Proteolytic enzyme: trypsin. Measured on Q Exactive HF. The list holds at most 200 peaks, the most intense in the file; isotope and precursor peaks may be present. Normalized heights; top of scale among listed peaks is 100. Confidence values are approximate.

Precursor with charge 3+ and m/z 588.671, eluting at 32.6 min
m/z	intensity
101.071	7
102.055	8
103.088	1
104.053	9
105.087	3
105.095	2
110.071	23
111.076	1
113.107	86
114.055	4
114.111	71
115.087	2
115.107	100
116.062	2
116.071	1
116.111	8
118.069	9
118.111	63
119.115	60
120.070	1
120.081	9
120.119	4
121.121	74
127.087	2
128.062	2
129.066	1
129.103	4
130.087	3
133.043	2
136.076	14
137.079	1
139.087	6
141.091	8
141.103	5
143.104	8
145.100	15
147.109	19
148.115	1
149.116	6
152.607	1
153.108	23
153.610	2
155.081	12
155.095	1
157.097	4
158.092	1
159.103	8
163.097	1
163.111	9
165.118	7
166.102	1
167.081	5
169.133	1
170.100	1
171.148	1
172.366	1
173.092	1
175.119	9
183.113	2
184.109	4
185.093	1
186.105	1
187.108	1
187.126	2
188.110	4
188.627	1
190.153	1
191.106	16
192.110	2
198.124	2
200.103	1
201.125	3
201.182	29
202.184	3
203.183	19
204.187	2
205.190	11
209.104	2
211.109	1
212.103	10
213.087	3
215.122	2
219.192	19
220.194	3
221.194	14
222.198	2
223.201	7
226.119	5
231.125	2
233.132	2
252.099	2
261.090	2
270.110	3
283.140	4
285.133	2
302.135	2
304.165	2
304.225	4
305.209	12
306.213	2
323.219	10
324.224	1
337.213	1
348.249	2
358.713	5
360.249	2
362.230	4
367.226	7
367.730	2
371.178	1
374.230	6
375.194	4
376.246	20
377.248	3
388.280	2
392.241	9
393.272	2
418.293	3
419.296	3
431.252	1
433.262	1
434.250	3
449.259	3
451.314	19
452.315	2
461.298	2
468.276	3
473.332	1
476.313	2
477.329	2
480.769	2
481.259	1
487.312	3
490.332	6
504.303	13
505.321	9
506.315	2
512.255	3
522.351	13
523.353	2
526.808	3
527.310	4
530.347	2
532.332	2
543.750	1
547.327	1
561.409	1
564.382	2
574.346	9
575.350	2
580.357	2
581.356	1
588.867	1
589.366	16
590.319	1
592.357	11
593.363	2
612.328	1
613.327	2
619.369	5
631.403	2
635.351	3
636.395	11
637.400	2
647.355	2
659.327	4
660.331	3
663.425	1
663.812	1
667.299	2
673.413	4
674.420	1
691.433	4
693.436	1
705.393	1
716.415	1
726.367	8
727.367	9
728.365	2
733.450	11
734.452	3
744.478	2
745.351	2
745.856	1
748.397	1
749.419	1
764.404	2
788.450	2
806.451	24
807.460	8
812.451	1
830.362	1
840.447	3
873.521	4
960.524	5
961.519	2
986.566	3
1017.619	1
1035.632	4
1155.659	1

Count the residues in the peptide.
The peptide is 12 residues long.

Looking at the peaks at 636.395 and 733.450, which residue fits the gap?
Here the gap is 97.055, a match for proline (P) with its residue mass of 97.053.

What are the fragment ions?
451.314 y1, 522.351 y2, 636.395 y3, 733.450 y4, 367.226 y4(2+), 431.252 y6(2+), 392.241 b1, 505.321 b2, 592.357 b3, 806.451 b5, 960.524 b7, 619.369 y3-17, 716.415 y4-17, 358.713 y4-17(2+), 487.312 b2-18, 574.346 b3-18, 673.413 b4-18, 477.329 a2, 226.119 int(PGA), 283.140 int(APN), 302.135 int(SVD), 305.209 tag ion, 113.107 reporter ion, 114.111 reporter ion, 115.107 reporter ion, 116.111 reporter ion, 118.111 reporter ion, 119.115 reporter ion, 120.119 reporter ion, 121.121 reporter ion, 306.213 tag ion+i, 367.730 y4(2+)+i, 452.315 y1+i, 523.353 y2+i, 575.350 b3-18+i, 593.363 b3+i, 637.400 y3+i, 674.420 b4-18+i, 734.452 y4+i, 807.460 b5+i, 961.519 b7+i

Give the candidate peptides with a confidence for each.
1) (itraq8)-SLSVDPGAPNAK(itraq8)	99%